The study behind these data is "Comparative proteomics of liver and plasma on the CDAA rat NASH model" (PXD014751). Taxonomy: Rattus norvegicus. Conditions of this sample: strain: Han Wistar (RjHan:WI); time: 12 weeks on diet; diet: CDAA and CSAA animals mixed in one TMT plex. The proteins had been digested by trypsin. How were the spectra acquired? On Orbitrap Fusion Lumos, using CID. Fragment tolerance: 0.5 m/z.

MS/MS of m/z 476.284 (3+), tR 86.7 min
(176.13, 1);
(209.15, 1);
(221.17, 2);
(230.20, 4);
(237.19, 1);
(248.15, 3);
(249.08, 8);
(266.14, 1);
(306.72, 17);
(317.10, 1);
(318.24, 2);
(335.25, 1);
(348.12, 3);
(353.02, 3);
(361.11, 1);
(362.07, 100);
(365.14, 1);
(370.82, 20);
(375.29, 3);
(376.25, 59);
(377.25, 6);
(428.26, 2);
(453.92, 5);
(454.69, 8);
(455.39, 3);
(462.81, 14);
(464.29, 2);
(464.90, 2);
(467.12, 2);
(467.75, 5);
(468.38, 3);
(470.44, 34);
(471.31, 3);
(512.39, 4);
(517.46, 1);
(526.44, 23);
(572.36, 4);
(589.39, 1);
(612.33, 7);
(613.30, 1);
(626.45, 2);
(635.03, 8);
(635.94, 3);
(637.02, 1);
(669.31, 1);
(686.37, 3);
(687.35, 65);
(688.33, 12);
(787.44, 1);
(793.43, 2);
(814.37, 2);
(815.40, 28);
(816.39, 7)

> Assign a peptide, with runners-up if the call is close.
1. [TMT6plex]-AGLTDQHVK[TMT6plex] (prob. 95%)

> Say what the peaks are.
687.35 (b5); 376.25 (y1); 470.44 (precursor-H2O+++); 815.40 (b6); 526.44 (b8++ or y7-H2O++); 370.82 (y4++); 306.72 (y3++); 688.33 (b5 isotope); 816.39 (b6 isotope); 612.33 (y3); 377.25 (y1 isotope); 467.75 (b7-H2O++); 572.36 (b4); 471.31 (b3); 613.30 (y3 isotope)

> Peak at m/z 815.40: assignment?
The peak at m/z 815.40 is assigned to b6, which represents the first 6 residues (AGLTDQ), charge 1+.